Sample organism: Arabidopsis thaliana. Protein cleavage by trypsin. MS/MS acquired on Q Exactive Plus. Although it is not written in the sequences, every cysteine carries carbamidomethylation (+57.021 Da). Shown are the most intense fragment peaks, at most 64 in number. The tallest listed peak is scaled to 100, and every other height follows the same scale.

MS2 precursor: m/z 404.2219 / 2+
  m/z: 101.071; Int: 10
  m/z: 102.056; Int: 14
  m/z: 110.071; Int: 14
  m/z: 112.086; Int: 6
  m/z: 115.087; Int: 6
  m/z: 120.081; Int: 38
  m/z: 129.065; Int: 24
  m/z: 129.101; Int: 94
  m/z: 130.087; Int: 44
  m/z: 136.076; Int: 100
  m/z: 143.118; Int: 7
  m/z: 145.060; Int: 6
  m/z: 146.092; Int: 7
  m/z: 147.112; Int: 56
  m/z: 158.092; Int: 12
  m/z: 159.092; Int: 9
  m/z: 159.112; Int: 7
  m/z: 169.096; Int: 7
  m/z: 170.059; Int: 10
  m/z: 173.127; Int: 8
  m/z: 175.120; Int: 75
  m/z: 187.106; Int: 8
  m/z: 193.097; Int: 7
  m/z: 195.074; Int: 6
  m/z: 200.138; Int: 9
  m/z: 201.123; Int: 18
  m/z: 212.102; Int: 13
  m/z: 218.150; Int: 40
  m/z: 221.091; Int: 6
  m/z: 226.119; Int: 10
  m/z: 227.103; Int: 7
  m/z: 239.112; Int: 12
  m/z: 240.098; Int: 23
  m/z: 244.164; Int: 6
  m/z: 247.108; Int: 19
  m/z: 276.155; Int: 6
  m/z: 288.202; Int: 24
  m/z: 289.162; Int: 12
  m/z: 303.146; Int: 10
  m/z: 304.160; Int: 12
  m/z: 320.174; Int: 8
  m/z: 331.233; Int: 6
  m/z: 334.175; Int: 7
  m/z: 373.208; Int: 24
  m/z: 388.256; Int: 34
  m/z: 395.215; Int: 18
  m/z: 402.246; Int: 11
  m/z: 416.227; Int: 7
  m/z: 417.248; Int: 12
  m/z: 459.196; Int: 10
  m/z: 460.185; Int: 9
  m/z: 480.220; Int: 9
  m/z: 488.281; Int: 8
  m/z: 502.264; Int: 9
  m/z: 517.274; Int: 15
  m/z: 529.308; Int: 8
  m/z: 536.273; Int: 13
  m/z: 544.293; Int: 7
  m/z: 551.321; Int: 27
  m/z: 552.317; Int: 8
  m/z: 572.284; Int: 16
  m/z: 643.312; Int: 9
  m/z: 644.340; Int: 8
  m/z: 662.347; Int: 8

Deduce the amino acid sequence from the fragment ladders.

Neutral precursor mass: 806.429 Da, from m/z 404.2219 at charge 2+.

For the y series, read from the C-terminus and start from water plus a proton (19.018):
y1 147.112: +128.094 = K
y2 218.150: +71.038 = A
y3 331.233: +113.083 = L/I
y4 388.256: +57.023 = G
y5 551.321: +163.065 = Y
Whole peptide (MH+) minus the last y ion: 256.12 = possibly Q + Q

What the steps support is [256.12]YGLAK; they leave the rest open. Mass does not tell L from I, so L stands for either.

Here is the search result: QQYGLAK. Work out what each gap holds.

256.12 Da is QQ, whose residues add up to 256.117.
Its calculated mass is 806.429 Da, and the precursor gives 806.429.

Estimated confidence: high
Ion assignments:
mz,ion
147.112,y(1)
218.150,y(2)
331.233,y(3)
388.256,y(4)
551.321,y(5)
129.101,y(1)-H2O
130.087,y(1)-NH3
200.138,y(2)-H2O
201.123,y(2)-NH3
662.347,y(6)-NH3
239.112,b(2)-H2O
240.098,b(2)-NH3
459.196,b(4)-H2O
460.185,b(4)-NH3
572.284,b(5)-H2O
643.312,b(6)-H2O
101.071,a(1)
395.215,precursor-H2O++
193.097,int. YG-CO
221.091,int. YG
334.175,int. YGL
136.076,Y immonium